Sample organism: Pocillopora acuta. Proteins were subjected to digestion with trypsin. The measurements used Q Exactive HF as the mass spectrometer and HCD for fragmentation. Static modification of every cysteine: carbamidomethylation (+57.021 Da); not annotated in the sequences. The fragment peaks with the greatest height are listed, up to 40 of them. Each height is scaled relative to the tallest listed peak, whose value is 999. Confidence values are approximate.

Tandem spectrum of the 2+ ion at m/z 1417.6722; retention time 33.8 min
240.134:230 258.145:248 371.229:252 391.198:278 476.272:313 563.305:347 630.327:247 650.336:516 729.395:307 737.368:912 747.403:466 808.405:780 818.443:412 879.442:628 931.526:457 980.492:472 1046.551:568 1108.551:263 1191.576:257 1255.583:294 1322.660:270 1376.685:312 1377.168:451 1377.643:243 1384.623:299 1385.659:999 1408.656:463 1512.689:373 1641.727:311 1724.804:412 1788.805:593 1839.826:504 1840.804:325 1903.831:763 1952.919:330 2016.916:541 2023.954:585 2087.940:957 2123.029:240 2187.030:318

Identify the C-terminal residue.
That is lysine (K).

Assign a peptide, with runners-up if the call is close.
EKLNYVALDFEQEM[Oxidation]QTAASSSSLEK
Estimated probability: 99%

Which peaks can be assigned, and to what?
y19 at 2087.940 | y7 at 737.368 | y8 at 808.405 | y17 at 1903.831 | y9 at 879.442 | y16 at 1788.805 | y19-CH4SO at 2023.954 | b9 at 1046.551 | y18 at 2016.916 | y6 at 650.336 | y17-CH4SO at 1839.826 | y10 at 980.492 | b6 at 747.403 | p-H2O^2 at 1408.656 | b8 at 931.526 | y16-CH4SO at 1724.804 | b7 at 818.443 | y14 at 1512.689 | y5 at 563.305 | y18-CH4SO at 1952.919 | y20 at 2187.030 | y4 at 476.272 | y15 at 1641.727 | b6-H2O at 729.395 | y13 at 1384.623 | y12 at 1255.583 | internal LNY at 391.198 | b11 at 1322.660 | y11 at 1108.551 | b3 at 371.229 | b2 at 258.145 | b5-H2O at 630.327 | y20-CH4SO at 2123.029 | b2-H2O at 240.134

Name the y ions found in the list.
y4, y5, y6, y7, y8, y9, y10, y11, y12, y13, y14, y15, y16, y17, y18, y19 and y20.

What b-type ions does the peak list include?
b2, b3, b6, b7, b8, b9 and b11.